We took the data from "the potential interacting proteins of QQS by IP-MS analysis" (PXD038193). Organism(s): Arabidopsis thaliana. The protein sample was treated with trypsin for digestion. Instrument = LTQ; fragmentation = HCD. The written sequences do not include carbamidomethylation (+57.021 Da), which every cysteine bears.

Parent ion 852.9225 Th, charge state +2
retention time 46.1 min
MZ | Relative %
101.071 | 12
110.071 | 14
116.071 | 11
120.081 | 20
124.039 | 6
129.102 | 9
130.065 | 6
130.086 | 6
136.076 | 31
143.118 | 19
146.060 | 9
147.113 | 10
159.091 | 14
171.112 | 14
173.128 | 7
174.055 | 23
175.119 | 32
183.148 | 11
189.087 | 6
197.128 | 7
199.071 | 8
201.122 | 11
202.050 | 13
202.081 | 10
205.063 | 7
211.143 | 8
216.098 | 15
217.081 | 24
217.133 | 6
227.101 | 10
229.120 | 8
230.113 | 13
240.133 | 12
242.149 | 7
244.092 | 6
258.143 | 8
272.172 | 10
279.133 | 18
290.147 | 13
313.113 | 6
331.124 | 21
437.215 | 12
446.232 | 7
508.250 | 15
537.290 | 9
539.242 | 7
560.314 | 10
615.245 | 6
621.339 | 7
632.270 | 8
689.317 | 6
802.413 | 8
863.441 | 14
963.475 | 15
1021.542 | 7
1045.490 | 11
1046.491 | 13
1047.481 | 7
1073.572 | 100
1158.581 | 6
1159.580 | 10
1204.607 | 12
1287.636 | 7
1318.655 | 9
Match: GISENMPINQLAFDR
Est. probability: 0.99
Modifications: none; Calculated mass: 1703.8301 Da; Mass error: +0.2 ppm; Backbone bonds with an ion: 11 of 14; Measured neutral mass: 1703.830 Da; Order not shown by the fragments: G1-I2, P7-I8, N9-Q10
Assignments:
175.12	y1
290.15	y2
437.22	y3
508.25	y4
621.34	y5
863.44	y7
1073.57	y9
537.29	y9++
1204.61	y10
1318.66	y11
171.11	b2
258.14	b3
632.27	b6
240.13	b3-H2O
615.25	b6-NH3
143.12	a2
313.11	internal-SEN-H2O
331.12	internal-SEN
101.07	imm(Q)
120.08	imm(F)